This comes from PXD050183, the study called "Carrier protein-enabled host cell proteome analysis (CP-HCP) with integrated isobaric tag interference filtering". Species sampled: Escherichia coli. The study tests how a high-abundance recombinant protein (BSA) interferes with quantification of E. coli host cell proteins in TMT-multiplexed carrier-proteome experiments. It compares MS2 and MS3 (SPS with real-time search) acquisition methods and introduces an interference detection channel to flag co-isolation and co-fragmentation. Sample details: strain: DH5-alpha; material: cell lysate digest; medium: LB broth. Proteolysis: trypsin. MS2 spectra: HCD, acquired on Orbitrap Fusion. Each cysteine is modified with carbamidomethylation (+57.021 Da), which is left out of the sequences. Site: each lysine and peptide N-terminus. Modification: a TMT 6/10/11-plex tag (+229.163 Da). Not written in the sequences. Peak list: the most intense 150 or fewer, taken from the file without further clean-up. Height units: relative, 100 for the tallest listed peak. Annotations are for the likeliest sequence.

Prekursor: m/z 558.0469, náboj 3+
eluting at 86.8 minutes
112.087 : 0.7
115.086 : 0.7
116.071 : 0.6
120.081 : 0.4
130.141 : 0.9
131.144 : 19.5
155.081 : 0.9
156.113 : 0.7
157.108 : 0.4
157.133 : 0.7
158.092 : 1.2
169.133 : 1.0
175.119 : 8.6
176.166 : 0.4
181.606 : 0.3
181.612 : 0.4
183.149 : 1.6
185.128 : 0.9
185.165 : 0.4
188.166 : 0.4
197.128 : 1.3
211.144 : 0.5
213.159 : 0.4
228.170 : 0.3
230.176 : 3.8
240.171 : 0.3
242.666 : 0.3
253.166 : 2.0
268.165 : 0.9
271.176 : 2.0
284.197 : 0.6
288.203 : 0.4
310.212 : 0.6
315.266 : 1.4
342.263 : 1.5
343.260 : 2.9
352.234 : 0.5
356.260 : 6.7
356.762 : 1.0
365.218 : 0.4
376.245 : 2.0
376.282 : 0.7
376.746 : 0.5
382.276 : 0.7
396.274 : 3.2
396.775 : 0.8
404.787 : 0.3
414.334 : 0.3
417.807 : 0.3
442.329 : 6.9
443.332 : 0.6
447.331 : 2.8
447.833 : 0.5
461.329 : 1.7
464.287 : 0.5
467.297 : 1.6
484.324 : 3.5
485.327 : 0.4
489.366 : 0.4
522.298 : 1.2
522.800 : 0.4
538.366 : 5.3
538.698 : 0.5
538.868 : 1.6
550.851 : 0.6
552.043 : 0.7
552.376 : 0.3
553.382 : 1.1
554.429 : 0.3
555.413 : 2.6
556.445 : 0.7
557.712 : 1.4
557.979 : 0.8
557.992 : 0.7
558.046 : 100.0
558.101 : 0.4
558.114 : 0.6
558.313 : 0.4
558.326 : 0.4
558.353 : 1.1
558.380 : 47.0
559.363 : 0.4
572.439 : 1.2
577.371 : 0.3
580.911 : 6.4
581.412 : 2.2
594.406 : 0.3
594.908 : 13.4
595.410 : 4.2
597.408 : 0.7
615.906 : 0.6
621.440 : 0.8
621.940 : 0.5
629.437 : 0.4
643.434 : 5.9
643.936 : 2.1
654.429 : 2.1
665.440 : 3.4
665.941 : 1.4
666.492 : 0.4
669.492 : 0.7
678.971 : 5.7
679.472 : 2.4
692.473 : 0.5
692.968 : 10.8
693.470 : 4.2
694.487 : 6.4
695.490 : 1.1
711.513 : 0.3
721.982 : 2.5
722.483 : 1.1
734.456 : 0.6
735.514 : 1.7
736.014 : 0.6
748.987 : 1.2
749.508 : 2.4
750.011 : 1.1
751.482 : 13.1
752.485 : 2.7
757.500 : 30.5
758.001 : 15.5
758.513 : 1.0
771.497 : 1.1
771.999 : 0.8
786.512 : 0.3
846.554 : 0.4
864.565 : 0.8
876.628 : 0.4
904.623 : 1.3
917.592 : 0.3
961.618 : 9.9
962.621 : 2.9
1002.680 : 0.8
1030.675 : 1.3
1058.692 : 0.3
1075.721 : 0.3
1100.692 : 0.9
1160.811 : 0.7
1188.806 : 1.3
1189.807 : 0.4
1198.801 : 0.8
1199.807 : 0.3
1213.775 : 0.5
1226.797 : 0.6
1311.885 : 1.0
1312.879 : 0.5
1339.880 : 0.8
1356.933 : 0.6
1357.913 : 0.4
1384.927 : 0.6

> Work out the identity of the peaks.
y1+ +R 175.119, y2+ +I 288.203, y4+ +PV 484.324, y4++ 242.666, y5+ +L 597.408, y6+ +G 654.429, y7+ +P 751.482, y7++ 376.245, y8+ +L 864.565, y9+ +P 961.618, y11++ +IR 615.906, y12++ +V 665.440, b2+ +IV 442.329, b3+ +I 555.413, b4+ +R 711.513, b4++ 356.260, b5++ +P 404.787, b6++ +L 461.329, b8+ +PG 1075.721, b8++ 538.366, b9+ +L 1188.806, b9++ 594.908, b10++ +P 643.434, b11+ +V 1384.927, b11++ 692.968, b12++ +I 749.508, y1-H2O+ 157.108, y1-NH3+ 158.092, y2-NH3+ 271.176, y4-NH3+ 467.297, y7-NH3+ 734.456, y10-NH3+ 1100.692, y10-NH3++ 550.851, y11-NH3+ 1213.775, b4-NH3+ 694.487, b5-NH3++ 396.274, b6-NH3+ 904.623, b8-NH3+ 1058.692, a2+ 414.334, a9+ 1160.811, a11+ 1356.933, prec-H2O+++ 552.043, prec+++ 558.046, int. PG 155.081, int. PV-CO 169.133, int. PL-CO 183.149, int. VI-CO 185.165, int. PV 197.128, int. PL 211.144, int. VI 213.159, int. LPG 268.165, int. LPV 310.212, int. PLPG 365.218, int. PGLPV 464.287, int. PGLPVI 577.371, imm. R-NH3 112.087, tag reporter 130.141, tag reporter 131.144, b4++ 13C 356.762, y7++ 13C 376.746, b5-NH3++ 13C 396.775, b2+ 13C 443.332, y4+ 13C 485.327, b8++ 13C 538.868, prec-H2O+++ 13C 552.376, b9++ 13C 595.410, b10++ 13C 643.936, y12++ 13C 665.941, b11++ 13C 693.470, b4-NH3+ 13C 695.490, b12++ 13C 750.011, y7+ 13C 752.485, y9+ 13C 962.621, b9+ 13C 1189.807

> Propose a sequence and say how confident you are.
* IVIRPLPGLPVIR (99%)

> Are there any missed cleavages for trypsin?
Zero.

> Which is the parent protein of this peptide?
Succinate dehydrogenase iron-sulfur subunit (sdhB, P07014), residues 89 to 101.

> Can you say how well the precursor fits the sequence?
We calculate m/z 558.0448, so the error is +3.7 ppm.